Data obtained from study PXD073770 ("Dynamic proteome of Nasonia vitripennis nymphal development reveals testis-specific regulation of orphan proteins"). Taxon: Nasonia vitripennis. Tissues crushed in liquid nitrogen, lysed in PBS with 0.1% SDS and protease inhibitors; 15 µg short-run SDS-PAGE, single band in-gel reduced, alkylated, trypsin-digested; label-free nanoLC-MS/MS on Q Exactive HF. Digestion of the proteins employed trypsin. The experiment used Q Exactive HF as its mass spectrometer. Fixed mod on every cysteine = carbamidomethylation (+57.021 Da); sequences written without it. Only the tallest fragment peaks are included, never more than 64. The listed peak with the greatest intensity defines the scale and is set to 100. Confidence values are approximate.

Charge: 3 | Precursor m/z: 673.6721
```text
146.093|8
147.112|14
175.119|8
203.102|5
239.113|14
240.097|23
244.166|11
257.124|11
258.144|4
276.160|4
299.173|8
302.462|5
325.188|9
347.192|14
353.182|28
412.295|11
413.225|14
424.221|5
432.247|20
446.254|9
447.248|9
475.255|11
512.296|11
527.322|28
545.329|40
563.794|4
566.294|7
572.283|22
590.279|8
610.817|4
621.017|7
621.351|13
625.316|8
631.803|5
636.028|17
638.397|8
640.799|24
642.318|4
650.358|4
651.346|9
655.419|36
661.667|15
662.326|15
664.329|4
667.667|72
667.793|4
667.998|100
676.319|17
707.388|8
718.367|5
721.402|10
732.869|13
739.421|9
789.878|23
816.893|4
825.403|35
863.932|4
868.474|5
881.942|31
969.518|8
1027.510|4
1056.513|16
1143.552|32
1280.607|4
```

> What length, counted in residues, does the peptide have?
19 residues.

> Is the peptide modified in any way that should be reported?
No, none to report.

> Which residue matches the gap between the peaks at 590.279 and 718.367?
For a gap of 128.088, the match is lysine (K), with residue mass 128.095.

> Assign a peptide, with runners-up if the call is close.
- QQLANLAHSGGSHKDQAEK (very strong, 99%)

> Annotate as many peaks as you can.
y1 = 147.112 | y2 = 276.160 | y3 = 347.192 | y4 = 475.255 | y5 = 590.279 | y6 = 718.367 | y10 = 1056.513 | y11 = 1143.552 | y11^2 = 572.283 | y12 = 1280.607 | y12^2 = 640.799 | y13^2 = 676.319 | y14^2 = 732.869 | y15^2 = 789.878 | y16^2 = 825.403 | y17^2 = 881.942 | b2 = 257.124 | b7 = 739.421 | y2-H2O = 258.144 | y12-H2O^2 = 631.803 | y16-NH3^2 = 816.893 | b2-H2O = 239.113 | b2-NH3 = 240.097 | b3-NH3 = 353.182 | b4-NH3 = 424.221 | b6-H2O = 650.358 | b6-NH3 = 651.346 | b7-H2O = 721.402 | b13-H2O^2 = 642.318 | b17-NH3^2 = 863.932 | precursor-H2O^3 = 667.667 | precursor-NH3^3 = 667.998 | int(LAN) = 299.173